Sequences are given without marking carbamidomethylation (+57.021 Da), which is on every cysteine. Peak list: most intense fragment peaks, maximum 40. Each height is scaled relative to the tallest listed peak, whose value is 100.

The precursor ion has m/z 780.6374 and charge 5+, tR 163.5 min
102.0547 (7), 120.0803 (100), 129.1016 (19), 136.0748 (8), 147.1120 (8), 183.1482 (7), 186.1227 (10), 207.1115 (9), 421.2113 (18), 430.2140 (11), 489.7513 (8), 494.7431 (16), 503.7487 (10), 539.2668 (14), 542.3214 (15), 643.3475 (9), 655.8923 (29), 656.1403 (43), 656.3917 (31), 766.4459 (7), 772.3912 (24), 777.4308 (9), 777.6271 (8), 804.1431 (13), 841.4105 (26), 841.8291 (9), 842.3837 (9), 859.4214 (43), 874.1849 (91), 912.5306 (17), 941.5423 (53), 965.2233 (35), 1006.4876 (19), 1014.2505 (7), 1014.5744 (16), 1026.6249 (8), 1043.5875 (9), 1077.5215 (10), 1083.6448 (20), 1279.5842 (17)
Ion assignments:
- 147.1120: y1
- 1026.6249: y9
- 1083.6448: y10
- 542.3214: y10++
- 766.4459: y21+++
- 804.1431: y22+++
- 841.8291: y23+++
- 874.1849: y24+++
- 912.5306: y25+++
- 941.5423: y26+++
- 965.2233: y27+++
- 643.3475: b6
- 772.3912: b7
- 859.4214: b8
- 430.2140: b8++
- 1006.4876: b9
- 503.7487: b9++
- 1077.5215: b10
- 539.2668: b10++
- 1279.5842: b12
- 129.1016: y1-H2O
- 841.4105: b8-H2O
- 421.2113: b8-H2O++
- 494.7431: b9-H2O++
- 186.1227: a2
- 102.0547: immonium E
- 120.0803: immonium F
- 136.0748: immonium Y
First choice: NVRTATESFASDPILYRPVAVALDTKGPEIRTGLIK
Match confidence: good, 90%
Modified residues: none
Molecular formula: C174H288N48O53
Calculated mass: 3898.1316 Da
Precursor mass error: +4.9 ppm
Matched intensity: 77%
Bonds covered: 13 of 35
Source protein: Pyruvate kinase PKM (PKM, P14618)
Location: 90-125
Order not fixed by the main ion series: N1-T6, Y16-K26, P28-I35

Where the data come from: The sample was obtained from Homo sapiens. Protease for the digest: trypsin. Fragmented by HCD.